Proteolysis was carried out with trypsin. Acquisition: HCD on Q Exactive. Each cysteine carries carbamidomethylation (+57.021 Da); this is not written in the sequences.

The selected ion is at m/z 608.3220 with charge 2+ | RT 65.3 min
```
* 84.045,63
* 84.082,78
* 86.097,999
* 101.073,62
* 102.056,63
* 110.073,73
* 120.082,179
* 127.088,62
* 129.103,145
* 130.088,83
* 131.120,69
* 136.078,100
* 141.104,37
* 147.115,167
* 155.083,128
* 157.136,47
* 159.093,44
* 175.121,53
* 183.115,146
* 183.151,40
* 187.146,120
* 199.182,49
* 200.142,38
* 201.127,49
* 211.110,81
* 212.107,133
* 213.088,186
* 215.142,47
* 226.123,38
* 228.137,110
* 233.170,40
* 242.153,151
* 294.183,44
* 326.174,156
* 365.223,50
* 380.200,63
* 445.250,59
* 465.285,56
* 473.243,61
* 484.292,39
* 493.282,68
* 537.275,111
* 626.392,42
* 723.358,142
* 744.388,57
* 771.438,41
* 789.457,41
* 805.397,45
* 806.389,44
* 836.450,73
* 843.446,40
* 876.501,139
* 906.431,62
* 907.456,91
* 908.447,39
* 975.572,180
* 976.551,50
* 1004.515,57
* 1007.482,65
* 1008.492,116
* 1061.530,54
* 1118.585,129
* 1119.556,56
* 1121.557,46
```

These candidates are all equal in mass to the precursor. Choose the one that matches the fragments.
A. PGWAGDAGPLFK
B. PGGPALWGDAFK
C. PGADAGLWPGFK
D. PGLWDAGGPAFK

PGGPALWGDAFK, option B. Matching the b and y ions to the spectrum gives 5 for A, 13 for B, 6 for C and 6 for D.

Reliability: very high
Peak identities:
mz,ion
147.115,y1
294.183,y2
365.223,y3
537.275,y5
723.358,y6
836.450,y7
907.456,y8
1004.515,y9
1061.530,y10
1118.585,y11
155.083,b2
212.107,b3
380.200,b5
493.282,b6
129.103,y1-H2O
130.088,y1-NH3
127.088,a2
465.285,a6
226.123,internal GPA
84.082,imm K-NH3
86.097,imm L/I
120.082,imm F
159.093,imm W